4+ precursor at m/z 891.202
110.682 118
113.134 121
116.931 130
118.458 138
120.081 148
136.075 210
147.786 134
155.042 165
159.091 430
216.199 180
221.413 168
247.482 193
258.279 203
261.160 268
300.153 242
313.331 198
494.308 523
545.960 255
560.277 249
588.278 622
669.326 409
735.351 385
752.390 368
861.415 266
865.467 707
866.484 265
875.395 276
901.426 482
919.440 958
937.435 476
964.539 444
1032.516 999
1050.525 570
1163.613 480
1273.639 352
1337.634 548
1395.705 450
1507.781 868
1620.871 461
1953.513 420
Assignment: SYSHIFTTLLPSSETNYLLDEWVLEEPHLK
Reliability: 90%
Modifications: none | Monoisotopic mass: 3560.7715 Da | Intensity explained: 60% | Stretches of unproven order: S1-I5, P11-Y17, L19-W22, P27-K30
Assigned peaks:
110.682 118 [none]
113.134 121 [none]
116.931 130 [none]
118.458 138 [none]
120.081 148 [F immonium]
136.075 210 [Y immonium]
147.786 134 [none]
155.042 165 [none]
159.091 430 [W immonium]
216.199 180 [none]
221.413 168 [none]
247.482 193 [none]
258.279 203 [none]
261.160 268 [int. IF]
300.153 242 [none]
313.331 198 [none]
494.308 523 [y4]
545.960 255 [none]
560.277 249 [none]
588.278 622 [b5]
669.326 409 [none]
735.351 385 [b6]
752.390 368 [y6]
861.415 266 [none]
865.467 707 [y7]
866.484 265 [none]
875.395 276 [none]
901.426 482 [none]
919.440 958 [b8-H2O]
937.435 476 [b8]
964.539 444 [y8]
1032.516 999 [b9-H2O]
1050.525 570 [b9]
1163.613 480 [b10]
1273.639 352 [none]
1337.634 548 [none]
1395.705 450 [none]
1507.781 868 [y12]
1620.871 461 [y13]
1953.513 420 [none]

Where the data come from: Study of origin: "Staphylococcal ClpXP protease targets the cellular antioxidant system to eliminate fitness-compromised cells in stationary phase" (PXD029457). The sample was obtained from Staphylococcus aureus. The digest was prepared with trypsin. MS instrument: Orbitrap Fusion Lumos.